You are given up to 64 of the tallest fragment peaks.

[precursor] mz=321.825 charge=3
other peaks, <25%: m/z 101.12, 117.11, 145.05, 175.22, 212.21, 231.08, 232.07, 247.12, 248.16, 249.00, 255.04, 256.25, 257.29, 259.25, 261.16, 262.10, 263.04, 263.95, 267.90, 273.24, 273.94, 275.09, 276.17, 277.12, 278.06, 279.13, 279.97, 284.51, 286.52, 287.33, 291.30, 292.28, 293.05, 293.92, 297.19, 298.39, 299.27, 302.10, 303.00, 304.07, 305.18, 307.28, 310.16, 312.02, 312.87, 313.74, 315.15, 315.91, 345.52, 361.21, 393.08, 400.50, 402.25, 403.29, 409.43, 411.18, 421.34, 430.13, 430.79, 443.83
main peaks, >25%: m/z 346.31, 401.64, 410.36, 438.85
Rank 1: SGQSSRGER
Probability: 0.99
Could also be: none
Modifications: none
Molecular formula: C35H62N16O16
Monoisotopic mass: 962.4530 Da
Share of listed intensity explained: 55%
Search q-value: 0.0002
Observed mass: 962.453 Da
Fragment annotation: {"259.25": "y4²⁺", "303.00": "y5²⁺", "346.31": "y6²⁺", "410.36": "y7²⁺", "273.94": "y7³⁺", "438.85": "y8²⁺", "145.05": "b2", "273.24": "b3", "117.11": "a2"}

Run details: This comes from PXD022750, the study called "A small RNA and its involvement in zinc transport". Sample source (organism): Haloferax volcanii. Recorded for this sample: strain: H66; genotype: wild type; material: cells; extract: cytosolic fraction; medium: Hv-Ca medium with uracil; time: exponential phase (OD650 0.6-0.74). Enzymatic digestion was performed using trypsin. Measured on LTQ Orbitrap Velos (CID). Fragment tolerance: 0.5 m/z.